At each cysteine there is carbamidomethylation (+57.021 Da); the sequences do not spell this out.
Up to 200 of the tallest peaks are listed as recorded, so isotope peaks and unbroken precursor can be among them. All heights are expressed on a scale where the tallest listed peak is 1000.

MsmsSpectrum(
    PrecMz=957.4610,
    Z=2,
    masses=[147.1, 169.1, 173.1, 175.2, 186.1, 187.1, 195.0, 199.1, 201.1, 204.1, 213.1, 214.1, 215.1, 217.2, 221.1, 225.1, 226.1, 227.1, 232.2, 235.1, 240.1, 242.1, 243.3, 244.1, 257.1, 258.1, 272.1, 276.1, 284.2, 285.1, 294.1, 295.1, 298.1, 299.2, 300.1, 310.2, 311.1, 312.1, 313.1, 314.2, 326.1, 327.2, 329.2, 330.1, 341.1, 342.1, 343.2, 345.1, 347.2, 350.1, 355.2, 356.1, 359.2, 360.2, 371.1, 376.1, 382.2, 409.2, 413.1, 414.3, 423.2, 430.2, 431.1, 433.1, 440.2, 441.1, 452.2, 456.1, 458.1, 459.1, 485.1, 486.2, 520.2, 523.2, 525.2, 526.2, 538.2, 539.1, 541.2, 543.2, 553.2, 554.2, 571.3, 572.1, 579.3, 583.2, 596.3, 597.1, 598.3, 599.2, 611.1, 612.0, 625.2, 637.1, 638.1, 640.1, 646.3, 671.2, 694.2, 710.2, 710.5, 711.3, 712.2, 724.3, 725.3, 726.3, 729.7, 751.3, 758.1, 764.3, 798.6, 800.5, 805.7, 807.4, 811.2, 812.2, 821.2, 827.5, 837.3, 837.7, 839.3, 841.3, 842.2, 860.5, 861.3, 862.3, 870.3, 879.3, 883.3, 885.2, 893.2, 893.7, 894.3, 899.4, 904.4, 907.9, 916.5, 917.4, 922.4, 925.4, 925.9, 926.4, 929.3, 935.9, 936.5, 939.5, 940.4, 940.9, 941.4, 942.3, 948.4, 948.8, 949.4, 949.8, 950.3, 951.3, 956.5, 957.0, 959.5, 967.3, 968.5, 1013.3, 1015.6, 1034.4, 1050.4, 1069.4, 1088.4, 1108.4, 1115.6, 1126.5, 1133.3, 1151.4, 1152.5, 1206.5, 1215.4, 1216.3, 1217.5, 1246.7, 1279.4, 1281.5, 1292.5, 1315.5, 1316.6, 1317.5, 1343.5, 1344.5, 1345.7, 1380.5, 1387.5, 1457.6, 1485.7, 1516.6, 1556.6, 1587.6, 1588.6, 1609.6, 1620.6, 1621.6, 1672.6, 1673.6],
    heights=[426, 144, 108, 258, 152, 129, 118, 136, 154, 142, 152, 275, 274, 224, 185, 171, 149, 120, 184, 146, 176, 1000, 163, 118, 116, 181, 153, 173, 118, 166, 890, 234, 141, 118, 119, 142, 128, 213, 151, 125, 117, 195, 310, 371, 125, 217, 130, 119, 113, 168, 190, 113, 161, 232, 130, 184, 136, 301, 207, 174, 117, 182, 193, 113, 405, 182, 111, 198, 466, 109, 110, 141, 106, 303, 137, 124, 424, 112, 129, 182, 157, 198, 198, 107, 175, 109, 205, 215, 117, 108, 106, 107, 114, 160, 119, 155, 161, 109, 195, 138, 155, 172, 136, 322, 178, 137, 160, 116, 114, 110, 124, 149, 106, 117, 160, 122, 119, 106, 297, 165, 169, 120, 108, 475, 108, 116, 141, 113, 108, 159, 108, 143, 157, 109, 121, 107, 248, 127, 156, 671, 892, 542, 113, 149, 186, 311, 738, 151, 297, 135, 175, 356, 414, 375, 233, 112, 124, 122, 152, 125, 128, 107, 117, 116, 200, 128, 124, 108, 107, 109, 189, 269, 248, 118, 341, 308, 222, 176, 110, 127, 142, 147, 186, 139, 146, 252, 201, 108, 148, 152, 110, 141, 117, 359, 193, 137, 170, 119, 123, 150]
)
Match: LQSELKTM(+15.99)QDSVEDFK (prob. 0.99)
Calculated monoisotopic mass: 1912.9088 Da
Mass error: -0.7 ppm
Intensity explained: 23%
Cleavages seen: 12 of 15
From protein: Keratin, type II cytoskeletal 4 (KRT4, P19013)
Position in protein: 209-224
Stretches of unproven order: L1-Q2, M8-Q9, S11-V12
What each peak is: y1 (147.1) | a2 (214.1) | b2-NH3 (225.1) | b2 (242.1) | y2-H2O (276.1) | y2 (294.1) | b3-NH3 (312.1) | b3 (329.2) | y3 (409.2) | a4 (430.2) | b4-H2O (440.2) | b4 (458.1) | b4 iso1 (459.1) | y4-H2O (520.2) | y4 (538.2) | y4 iso1 (539.1) | a5 (543.2) | b5-H2O (553.2) | b5-NH3 (554.2) | b5 (571.3) | y6 (724.3) | y6 iso1 (725.3) | b7 (800.5) | y7 (839.3) | parent-H2O^2 (948.8) | y10 (1215.4) | y10 iso1 (1216.3) | b14 (1620.6) | b14 iso1 (1621.6) | y14 (1672.6) | y14 iso1 (1673.6)

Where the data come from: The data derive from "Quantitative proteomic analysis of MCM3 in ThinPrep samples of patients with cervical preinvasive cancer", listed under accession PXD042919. The sample was sourced from Homo sapiens. Recorded for this sample: material: cervical cytology cells (ThinPrep liquid-based sample); method: Orbitrap Fusion Lumos, DDA. Digestion enzyme: trypsin. Low-resolution MS/MS; allow 0.5 m/z on fragment masses.